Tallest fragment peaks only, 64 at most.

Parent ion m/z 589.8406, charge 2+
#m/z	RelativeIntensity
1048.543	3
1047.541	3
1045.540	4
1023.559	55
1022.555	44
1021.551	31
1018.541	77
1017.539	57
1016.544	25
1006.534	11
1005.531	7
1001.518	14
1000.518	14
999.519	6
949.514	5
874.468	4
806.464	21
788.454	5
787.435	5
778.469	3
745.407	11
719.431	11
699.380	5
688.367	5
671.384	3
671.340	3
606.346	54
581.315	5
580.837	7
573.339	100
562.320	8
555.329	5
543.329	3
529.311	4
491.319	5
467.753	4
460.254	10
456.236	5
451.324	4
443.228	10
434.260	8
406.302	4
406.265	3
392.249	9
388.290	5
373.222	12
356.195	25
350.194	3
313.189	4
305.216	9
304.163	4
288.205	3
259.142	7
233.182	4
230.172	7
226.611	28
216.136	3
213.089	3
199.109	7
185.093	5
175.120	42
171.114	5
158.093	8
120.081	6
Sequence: [TMTpro]-SVDISPTR
Est. probability: 99%
Modifications: a TMTpro tag on the N-terminus
Chemical formula: C44[13C]7H88N12[15N]2O17
Share of listed intensity explained: 43%
Bond coverage: 6 of 7
From protein: FERM domain-containing protein 4A (Frmd4a, Q8BIE6)
Position in protein: 675-682
Interpreted peaks: 158.093 = y1-NH3, 171.114 = internal PT-CO, 175.120 = y1, 185.093 = internal SP, 199.109 = internal PT, 259.142 = y2-NH3, 305.216 = cleaved tag, 356.195 = y3-NH3, 373.222 = y3, 392.249 = b1, 443.228 = y4-NH3, 460.254 = y4, 491.319 = b2, 555.329 = y5-H2O, 573.339 = y5, 580.837 = precursor-H2O 2+, 606.346 = b3, 671.340 = y6-NH3, 688.367 = y6, 719.431 = b4, 778.469 = a5, 787.435 = y7, 788.454 = b5-H2O, 806.464 = b5

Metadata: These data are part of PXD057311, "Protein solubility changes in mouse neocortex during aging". organism=Mus musculus. Proteins were cut into peptides with trypsin. Fragment spectra were generated by HCD and measured on Orbitrap Exploris 480.